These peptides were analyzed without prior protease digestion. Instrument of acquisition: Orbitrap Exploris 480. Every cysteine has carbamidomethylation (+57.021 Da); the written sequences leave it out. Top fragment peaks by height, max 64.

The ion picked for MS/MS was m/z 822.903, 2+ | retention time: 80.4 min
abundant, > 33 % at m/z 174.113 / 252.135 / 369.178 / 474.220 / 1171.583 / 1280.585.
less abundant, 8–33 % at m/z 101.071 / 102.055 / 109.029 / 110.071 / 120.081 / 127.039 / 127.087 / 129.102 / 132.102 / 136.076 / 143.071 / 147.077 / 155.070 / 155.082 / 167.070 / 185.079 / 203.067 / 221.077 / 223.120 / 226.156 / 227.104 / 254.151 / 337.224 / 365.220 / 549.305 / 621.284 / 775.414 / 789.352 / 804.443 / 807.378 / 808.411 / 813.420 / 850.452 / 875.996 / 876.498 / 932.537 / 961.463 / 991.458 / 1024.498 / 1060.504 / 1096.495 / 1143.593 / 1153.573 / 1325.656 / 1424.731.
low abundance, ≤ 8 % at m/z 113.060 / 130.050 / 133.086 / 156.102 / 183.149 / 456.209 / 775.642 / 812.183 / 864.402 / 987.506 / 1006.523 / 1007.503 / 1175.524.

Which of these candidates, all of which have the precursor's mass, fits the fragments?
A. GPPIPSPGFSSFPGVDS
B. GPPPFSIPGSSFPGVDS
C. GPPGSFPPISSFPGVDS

A fits best. b and y ions matched in the spectrum: 13 for A, 10 for B and 10 for C.

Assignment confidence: firm
Fragment matches: y2 = 221.077, y5 = 474.220, y6 = 621.284, y11 = 1096.495, y13 = 1280.585, b2 = 155.082, b3 = 252.135, b4 = 365.220, b6 = 549.305, b9 = 850.452, b12 = 1171.583, b14 = 1325.656, b15 = 1424.731, y2-H2O = 203.067, y5-H2O = 456.209, b12-H2O = 1153.573, a2 = 127.087, a4 = 337.224, a12 = 1143.593, int PGV = 254.151, int PGVD = 369.178, immonium F = 120.081